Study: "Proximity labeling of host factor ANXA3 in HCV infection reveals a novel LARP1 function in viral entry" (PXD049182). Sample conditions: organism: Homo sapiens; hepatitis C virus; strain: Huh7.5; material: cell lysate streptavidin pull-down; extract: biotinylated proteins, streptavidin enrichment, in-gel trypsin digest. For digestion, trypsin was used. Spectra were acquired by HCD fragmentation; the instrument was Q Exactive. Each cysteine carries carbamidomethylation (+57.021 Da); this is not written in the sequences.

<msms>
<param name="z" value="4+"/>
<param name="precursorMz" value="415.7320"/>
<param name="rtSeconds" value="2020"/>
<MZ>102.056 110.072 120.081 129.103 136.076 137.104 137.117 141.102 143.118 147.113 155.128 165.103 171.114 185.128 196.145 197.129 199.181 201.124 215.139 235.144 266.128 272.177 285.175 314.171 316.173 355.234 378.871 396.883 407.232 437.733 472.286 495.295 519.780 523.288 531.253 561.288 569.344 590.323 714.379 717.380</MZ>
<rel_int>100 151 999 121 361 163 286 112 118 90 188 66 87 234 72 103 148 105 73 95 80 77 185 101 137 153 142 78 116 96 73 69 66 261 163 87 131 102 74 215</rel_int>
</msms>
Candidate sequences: no reliable match
Observed mass: 1658.899 Da